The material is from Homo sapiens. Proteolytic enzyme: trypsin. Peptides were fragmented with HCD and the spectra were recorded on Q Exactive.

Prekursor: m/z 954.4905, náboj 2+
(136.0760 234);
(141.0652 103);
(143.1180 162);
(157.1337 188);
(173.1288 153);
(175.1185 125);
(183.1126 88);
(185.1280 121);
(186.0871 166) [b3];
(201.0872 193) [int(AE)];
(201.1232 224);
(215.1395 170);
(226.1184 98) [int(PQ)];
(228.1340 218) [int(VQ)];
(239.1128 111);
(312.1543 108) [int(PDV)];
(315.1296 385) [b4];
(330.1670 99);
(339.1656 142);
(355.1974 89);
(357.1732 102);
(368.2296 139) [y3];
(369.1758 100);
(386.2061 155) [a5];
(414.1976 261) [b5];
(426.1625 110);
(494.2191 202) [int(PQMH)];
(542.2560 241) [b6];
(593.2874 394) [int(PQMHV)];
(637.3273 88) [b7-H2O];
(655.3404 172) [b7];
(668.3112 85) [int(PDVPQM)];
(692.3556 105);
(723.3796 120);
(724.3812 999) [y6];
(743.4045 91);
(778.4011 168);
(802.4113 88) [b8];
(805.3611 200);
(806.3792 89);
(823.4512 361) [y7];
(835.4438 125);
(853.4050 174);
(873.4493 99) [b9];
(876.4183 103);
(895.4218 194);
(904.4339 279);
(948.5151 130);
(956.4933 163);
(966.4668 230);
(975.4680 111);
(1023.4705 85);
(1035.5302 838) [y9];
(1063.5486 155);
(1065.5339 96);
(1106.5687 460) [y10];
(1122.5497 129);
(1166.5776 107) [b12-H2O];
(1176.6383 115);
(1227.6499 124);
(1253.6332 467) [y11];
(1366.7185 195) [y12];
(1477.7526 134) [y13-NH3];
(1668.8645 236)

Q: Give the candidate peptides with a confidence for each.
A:
1. GGAEVQIFAPDVPQMHVI | near certain, 99%

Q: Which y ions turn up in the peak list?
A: y3, y6, y7, y9, y10, y11 and y12.

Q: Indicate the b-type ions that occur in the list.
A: b3, b4, b5, b6, b7, b8 and b9.

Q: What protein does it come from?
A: Glutamine amidotransferase-like class 1 domain-containing protein 3, mitochondrial (GATD3, P0DPI2), residues 73 to 90.

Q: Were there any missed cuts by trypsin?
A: None were missed.